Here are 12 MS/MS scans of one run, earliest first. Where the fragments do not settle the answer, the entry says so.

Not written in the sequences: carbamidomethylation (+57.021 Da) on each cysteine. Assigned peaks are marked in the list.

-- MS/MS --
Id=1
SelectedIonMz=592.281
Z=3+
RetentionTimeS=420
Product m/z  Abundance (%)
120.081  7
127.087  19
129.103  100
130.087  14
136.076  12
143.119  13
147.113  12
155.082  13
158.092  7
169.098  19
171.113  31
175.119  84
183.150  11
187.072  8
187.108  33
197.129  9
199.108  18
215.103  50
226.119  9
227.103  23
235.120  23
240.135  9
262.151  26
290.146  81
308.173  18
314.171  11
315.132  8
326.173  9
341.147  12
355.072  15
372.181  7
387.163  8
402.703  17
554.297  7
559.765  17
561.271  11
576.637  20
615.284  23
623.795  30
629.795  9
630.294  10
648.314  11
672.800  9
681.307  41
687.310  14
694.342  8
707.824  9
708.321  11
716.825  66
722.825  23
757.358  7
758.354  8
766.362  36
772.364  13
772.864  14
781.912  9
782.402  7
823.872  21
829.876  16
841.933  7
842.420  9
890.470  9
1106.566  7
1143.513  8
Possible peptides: no peptide assigned

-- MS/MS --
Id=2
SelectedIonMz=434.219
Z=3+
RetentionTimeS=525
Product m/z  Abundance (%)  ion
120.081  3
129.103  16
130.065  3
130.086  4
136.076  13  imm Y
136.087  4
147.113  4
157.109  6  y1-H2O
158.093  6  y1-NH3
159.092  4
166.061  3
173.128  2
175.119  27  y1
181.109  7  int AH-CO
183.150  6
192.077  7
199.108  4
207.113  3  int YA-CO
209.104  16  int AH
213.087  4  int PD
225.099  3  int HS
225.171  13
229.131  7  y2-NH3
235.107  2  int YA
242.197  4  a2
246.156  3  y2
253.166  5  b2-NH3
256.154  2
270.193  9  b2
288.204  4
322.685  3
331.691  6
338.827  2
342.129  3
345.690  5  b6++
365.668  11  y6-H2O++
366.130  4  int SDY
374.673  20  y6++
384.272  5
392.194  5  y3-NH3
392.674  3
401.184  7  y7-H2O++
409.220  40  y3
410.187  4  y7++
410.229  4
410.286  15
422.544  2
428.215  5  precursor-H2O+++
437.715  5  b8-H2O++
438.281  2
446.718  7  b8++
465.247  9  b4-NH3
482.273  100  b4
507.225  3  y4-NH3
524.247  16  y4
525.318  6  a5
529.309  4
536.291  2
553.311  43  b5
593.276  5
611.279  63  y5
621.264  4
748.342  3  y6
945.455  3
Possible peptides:
  RLPDAHSDYAR (0.99)

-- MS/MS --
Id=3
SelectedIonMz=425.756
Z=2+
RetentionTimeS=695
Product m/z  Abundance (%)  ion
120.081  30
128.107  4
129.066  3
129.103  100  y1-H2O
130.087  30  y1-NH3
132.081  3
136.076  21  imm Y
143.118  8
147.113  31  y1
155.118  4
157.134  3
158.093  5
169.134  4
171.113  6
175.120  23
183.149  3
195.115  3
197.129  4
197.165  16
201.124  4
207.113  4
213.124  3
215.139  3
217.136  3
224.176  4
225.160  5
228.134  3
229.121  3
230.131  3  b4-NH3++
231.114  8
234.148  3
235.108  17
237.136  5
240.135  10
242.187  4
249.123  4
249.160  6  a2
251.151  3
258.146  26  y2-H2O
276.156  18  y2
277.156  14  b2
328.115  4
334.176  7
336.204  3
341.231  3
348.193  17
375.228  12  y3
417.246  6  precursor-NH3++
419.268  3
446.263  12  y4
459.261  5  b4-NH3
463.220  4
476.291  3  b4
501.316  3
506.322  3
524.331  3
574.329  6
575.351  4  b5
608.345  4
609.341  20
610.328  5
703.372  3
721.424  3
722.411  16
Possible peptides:
  IYKAVEK (0.99)

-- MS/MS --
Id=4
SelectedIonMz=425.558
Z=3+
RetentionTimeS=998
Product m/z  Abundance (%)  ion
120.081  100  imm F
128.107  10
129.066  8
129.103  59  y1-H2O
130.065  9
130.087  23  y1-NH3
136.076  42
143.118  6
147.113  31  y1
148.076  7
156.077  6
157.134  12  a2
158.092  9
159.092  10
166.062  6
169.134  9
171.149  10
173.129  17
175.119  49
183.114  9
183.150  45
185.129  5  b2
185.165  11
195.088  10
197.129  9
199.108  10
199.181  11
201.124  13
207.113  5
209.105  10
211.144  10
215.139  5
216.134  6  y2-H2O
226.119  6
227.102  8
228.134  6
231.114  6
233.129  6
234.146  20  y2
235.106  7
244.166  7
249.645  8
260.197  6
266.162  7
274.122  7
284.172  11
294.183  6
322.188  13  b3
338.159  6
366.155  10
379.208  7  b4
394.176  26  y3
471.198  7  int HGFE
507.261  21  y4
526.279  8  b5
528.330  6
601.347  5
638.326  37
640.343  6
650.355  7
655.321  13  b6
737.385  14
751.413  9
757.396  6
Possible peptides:
  LAHGFEILCSK (0.99)

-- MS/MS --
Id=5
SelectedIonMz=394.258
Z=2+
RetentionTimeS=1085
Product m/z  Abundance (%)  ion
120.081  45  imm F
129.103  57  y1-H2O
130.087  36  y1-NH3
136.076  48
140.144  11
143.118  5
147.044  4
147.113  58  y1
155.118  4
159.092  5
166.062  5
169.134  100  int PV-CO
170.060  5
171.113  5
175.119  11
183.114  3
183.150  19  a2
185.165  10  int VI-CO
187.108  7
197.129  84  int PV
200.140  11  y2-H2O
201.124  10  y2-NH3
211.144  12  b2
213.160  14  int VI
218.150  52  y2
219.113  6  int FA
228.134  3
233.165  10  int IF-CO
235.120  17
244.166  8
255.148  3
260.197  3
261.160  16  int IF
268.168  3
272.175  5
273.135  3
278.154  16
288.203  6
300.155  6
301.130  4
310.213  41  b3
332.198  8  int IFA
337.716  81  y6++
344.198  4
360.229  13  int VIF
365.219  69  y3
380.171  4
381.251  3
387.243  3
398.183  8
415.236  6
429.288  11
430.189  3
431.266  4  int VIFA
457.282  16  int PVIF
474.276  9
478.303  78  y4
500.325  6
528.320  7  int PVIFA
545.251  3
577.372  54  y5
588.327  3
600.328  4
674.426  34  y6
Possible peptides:
  LPVIFAK (0.99)

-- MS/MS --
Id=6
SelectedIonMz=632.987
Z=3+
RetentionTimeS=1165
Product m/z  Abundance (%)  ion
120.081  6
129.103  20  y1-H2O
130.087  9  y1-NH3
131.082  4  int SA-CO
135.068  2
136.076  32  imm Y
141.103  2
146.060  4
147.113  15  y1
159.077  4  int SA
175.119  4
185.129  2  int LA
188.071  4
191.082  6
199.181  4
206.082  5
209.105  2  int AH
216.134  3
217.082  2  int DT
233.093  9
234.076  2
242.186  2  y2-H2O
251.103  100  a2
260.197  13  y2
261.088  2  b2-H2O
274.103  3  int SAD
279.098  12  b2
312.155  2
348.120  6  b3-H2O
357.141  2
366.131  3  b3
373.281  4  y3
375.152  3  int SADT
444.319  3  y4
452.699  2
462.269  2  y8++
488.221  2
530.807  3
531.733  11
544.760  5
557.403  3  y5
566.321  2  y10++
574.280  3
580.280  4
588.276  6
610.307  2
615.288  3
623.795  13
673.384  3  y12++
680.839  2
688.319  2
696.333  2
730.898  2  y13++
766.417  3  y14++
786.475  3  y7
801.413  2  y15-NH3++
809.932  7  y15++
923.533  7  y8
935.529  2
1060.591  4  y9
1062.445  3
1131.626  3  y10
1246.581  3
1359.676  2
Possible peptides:
  DYSADTLAHHNDIALLK (0.99)

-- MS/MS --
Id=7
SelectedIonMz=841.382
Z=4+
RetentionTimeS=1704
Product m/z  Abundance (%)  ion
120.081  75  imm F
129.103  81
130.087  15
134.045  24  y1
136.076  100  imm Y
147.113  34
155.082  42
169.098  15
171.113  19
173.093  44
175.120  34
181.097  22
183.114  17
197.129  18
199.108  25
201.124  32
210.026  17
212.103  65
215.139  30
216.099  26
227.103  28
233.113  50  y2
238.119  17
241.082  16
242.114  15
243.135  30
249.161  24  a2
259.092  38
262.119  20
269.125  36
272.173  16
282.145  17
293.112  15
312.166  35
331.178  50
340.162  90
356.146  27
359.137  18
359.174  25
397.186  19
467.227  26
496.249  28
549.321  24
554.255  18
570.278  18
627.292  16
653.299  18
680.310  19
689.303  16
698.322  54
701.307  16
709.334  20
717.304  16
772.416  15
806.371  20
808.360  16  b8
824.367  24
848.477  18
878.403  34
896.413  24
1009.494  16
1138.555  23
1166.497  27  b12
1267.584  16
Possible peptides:
  LYQSAGGMPGGM[Oxidation]PGGFPGGGAPPSGGASSGPTIEEVD (0.30)
  LYQSAGGM[Oxidation]PGGMPGGFPGGGAPPSGGASSGPTIEEVD (0.30)

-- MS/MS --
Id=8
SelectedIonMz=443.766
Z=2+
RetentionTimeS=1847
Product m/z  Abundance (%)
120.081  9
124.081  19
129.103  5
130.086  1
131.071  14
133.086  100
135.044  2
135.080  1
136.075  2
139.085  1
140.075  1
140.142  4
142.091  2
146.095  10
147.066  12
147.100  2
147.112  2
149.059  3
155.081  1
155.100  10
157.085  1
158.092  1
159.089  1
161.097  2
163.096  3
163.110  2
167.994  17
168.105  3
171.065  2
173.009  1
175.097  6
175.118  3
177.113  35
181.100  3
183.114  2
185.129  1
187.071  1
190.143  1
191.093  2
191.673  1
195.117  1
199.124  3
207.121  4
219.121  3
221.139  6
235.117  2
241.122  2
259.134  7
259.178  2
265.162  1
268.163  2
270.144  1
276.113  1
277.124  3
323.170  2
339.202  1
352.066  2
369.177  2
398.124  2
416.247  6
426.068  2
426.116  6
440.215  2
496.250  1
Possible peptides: none found

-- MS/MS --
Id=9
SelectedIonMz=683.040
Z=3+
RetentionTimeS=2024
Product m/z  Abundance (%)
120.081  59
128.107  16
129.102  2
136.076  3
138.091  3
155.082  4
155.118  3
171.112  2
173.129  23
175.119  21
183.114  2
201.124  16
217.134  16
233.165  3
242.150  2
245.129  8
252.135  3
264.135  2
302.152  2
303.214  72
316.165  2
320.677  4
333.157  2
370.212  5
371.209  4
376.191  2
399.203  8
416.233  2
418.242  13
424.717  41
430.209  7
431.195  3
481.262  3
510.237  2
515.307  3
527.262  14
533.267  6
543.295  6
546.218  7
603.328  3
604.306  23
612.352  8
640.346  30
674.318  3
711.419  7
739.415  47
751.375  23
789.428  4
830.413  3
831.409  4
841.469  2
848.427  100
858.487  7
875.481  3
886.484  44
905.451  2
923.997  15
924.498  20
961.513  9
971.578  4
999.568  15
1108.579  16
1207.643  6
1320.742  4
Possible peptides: unknown

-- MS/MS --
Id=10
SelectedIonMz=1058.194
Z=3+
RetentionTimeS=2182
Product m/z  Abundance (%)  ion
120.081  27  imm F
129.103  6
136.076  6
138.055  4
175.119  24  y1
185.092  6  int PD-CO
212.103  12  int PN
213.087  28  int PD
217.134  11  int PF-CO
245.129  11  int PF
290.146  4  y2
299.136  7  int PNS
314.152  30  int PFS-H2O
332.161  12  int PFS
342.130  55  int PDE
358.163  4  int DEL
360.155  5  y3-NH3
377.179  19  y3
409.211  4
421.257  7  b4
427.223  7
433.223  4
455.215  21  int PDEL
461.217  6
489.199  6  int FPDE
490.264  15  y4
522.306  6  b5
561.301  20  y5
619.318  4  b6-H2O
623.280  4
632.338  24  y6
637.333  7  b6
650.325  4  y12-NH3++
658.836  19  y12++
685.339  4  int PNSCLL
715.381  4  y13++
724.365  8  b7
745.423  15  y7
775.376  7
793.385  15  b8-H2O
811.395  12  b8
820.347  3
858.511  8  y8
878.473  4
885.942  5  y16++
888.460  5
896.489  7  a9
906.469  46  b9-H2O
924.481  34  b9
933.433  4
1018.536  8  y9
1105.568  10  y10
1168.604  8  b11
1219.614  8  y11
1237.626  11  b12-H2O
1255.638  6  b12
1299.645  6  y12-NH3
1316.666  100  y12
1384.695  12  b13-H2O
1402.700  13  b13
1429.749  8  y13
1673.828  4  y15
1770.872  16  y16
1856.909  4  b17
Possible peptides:
  AVLHTDSSLPFSFPDELPNSCLLAALSDR (0.99)

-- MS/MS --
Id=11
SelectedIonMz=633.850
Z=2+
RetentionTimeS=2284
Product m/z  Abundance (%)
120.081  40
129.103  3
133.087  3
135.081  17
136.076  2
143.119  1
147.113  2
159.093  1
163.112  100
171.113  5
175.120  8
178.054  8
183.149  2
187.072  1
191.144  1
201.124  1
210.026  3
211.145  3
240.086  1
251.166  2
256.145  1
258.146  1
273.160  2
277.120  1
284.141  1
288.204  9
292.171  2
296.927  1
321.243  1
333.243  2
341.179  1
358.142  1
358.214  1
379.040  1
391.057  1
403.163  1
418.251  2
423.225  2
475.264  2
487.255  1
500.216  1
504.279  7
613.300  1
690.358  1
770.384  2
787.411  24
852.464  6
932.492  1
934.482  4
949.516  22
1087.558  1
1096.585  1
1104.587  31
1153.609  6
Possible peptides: no reliable match

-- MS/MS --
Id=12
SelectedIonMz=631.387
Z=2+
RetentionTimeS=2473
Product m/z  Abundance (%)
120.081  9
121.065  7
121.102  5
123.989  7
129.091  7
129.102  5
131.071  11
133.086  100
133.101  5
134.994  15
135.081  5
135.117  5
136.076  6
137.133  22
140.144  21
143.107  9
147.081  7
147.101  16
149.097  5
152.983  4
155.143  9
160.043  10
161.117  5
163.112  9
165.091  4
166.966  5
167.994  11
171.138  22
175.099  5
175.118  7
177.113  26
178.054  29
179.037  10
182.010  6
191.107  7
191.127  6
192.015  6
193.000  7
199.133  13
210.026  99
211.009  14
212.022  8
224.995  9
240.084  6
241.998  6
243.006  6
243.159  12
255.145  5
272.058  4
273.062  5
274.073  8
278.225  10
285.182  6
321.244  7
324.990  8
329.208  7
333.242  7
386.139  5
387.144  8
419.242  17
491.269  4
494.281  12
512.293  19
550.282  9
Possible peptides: no reliable match

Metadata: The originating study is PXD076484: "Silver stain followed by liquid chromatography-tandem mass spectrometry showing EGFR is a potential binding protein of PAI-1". Sample species: Homo sapiens. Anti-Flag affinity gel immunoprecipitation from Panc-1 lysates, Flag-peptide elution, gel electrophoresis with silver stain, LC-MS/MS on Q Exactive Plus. Conditions of this sample: strain: Panc-1; material: pancreatic ductal adenocarcinoma cells; treatment: pull-down with bait Flag-PAI-1; extract: anti-Flag immunoprecipitate. Protease: trypsin. Spectra from Q Exactive Plus, fragmentation method HCD.